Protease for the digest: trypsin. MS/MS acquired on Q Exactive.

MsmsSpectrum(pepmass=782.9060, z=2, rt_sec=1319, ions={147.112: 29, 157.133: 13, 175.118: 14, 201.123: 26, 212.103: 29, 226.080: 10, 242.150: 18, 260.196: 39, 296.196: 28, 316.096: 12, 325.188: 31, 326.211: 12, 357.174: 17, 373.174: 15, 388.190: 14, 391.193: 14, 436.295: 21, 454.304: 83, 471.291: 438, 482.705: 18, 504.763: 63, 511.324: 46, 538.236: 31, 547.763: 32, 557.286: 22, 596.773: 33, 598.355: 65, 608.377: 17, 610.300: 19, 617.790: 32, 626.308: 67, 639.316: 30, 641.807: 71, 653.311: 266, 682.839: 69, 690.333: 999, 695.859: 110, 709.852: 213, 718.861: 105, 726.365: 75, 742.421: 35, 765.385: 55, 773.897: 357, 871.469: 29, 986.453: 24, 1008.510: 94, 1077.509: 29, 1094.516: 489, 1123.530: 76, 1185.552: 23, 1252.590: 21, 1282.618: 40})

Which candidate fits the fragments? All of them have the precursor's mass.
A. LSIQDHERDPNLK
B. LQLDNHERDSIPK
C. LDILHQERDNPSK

The answer is A, LSIQDHERDPNLK. Matches among the b and y ions: 17 for A, 4 for B and 3 for C.

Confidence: 0.99
Peak annotations:
mz,ion
1094.516,b9
471.291,y4
773.897,precursor-H2O²⁺
653.311,b11²⁺
709.852,b12²⁺
1008.510,y8
1123.530,y9
726.365,y12²⁺
682.839,y11²⁺
626.308,y10²⁺
504.763,y8²⁺
260.196,y2
742.421,y6
547.763,b9²⁺
617.790,y10-NH3²⁺
325.188,int(PNL)
538.236,int(DHER)
212.103,int(PN)
871.469,y7
147.112,y1
296.196,b3-H2O
201.123,b2
557.286,b5
242.150,int(IQ)
357.174,int(IQD)